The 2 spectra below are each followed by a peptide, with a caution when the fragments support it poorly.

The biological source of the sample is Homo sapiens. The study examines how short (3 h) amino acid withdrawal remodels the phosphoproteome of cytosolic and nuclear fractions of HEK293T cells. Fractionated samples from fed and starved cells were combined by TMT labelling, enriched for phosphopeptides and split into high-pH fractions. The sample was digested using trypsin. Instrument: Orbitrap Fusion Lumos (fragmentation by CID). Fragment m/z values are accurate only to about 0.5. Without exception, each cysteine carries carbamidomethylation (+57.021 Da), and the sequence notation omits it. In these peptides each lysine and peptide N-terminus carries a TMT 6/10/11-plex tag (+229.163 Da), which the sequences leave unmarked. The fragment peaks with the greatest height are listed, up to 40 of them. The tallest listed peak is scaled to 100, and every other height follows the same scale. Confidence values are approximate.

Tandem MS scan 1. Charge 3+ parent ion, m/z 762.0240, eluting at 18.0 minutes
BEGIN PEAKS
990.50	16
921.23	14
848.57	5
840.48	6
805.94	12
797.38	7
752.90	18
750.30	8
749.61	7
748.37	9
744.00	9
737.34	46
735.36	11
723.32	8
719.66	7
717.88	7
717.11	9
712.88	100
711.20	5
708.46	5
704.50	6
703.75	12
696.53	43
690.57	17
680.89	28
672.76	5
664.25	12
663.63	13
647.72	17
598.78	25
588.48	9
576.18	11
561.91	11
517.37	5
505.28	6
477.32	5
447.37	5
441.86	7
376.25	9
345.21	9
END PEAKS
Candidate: DSRPS[Phospho]QAAGDNQGDEAK (prob. 0.65); DS[Phospho]RPSQAAGDNQGDEAK (prob. 0.30)
Observed mass: 2283.050 Da
Matched peaks (first sequence):
BEGIN PEAKS
990.50	16 [y_7]
921.23	14 [?]
848.57	5 [?]
840.48	6 [?]
805.94	12 [b_14-H3PO4²⁺]
797.38	7 [b_13²⁺]
752.90	18 [?]
750.30	8 [?]
749.61	7 [?]
748.37	9 [y_5]
744.00	9 [?]
737.34	46 [?]
735.36	11 [?]
723.32	8 [?]
719.66	7 [?]
717.88	7 [?]
717.11	9 [y_12²⁺]
712.88	100 [?]
711.20	5 [?]
708.46	5 [?]
704.50	6 [?]
703.75	12 [?]
696.53	43 [?]
690.57	17 [?]
680.89	28 [?]
672.76	5 [?]
664.25	12 [?]
663.63	13 [?]
647.72	17 [b_10²⁺ or y_16³⁺]
598.78	25 [b_10-H3PO4²⁺]
588.48	9 [?]
576.18	11 [?]
561.91	11 [b_8²⁺]
517.37	5 [?]
505.28	6 [?]
477.32	5 [b_7-H3PO4²⁺]
447.37	5 [y_2]
441.86	7 [b_6-H3PO4²⁺]
376.25	9 [y_1]
345.21	9 [b_1]
END PEAKS

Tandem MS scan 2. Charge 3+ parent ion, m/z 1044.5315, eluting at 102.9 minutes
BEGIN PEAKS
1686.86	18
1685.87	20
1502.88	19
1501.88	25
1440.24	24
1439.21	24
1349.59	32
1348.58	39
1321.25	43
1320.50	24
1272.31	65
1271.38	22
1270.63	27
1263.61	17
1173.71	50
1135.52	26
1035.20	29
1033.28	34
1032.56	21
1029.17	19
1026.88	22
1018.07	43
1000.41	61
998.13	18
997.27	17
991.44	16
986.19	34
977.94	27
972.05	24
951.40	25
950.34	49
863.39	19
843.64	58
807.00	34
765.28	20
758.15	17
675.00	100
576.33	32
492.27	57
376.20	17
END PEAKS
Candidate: FDGSENRPFS[Phospho]PSPLNNISSTVTVK (prob. 0.75); FDGSENRPFSPS[Phospho]PLNNISSTVTVK (prob. 0.15); FDGS[Phospho]ENRPFSPSPLNNISSTVTVK (prob. 0.10)
Observed mass: 3130.573 Da
Matched peaks (first sequence):
BEGIN PEAKS
1686.86	18 [y_14 M+1]
1685.87	20 [y_14]
1502.88	19 [y_12 M+1]
1501.88	25 [y_12]
1440.24	24 [?]
1439.21	24 [?]
1349.59	32 [b_10-H3PO4 M+1]
1348.58	39 [b_10-H3PO4]
1321.25	43 [?]
1320.50	24 [?]
1272.31	65 [?]
1271.38	22 [?]
1270.63	27 [?]
1263.61	17 [?]
1173.71	50 [?]
1135.52	26 [b_18²⁺ or y_19-H3PO4²⁺]
1035.20	29 [b_16²⁺ or b_7]
1033.28	34 [?]
1032.56	21 [?]
1029.17	19 [?]
1026.88	22 [?]
1018.07	43 [?]
1000.41	61 [y_16²⁺]
998.13	18 [?]
997.27	17 [?]
991.44	16 [y_16-H2O²⁺]
986.19	34 [b_16-H3PO4²⁺]
977.94	27 [b_15²⁺]
972.05	24 [?]
951.40	25 [y_7 M+1]
950.34	49 [y_7]
863.39	19 [y_6]
843.64	58 [y_14²⁺]
807.00	34 [b_12-H2O²⁺]
765.28	20 [b_5]
758.15	17 [?]
675.00	100 [b_10-H3PO4²⁺ or y_4]
576.33	32 [y_3]
492.27	57 [b_2]
376.20	17 [y_1]
END PEAKS